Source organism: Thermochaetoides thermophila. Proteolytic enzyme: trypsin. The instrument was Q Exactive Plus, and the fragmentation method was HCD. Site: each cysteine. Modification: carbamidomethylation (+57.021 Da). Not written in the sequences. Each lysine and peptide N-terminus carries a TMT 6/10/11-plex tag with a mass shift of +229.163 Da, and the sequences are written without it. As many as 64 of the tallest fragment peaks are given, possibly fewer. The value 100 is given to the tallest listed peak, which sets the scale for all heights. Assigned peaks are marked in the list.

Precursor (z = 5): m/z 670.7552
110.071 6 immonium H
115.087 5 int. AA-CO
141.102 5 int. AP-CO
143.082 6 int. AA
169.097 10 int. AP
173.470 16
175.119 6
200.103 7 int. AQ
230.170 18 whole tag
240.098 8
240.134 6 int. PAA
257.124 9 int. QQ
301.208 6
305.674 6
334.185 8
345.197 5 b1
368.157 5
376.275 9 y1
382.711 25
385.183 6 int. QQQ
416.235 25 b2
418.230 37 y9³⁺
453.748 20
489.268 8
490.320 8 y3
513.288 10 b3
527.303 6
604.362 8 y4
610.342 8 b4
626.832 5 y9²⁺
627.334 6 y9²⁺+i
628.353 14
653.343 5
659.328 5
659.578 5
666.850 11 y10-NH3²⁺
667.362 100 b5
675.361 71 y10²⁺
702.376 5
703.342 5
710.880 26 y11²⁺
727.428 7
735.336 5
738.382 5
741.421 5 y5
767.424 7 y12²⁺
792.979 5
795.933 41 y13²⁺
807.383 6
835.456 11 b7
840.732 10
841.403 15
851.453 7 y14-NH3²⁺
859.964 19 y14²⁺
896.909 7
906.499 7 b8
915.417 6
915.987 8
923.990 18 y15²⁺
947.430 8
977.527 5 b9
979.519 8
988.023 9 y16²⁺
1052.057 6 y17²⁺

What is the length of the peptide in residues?
Number of residues: 29.

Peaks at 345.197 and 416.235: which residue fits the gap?
Difference 71.038, in line with alanine (A) (residue mass 71.037).

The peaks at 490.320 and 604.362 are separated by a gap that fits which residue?
The gap equals 114.042 and corresponds to asparagine (N), which has a residue mass of 114.043.

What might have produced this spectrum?
DAPPGPAAAAAQQQQQGLAPPREEHNGGK [0.99]

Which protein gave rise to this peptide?
Calcium/calmodulin dependent protein kinase-like protein (CTHT_0016150, G0S266, Chaetomium thermophilum), residues 345 to 373.

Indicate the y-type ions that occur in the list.
y1, y3, y4, y5, y9, y10, y11, y12, y13, y14, y15, y16 and y17.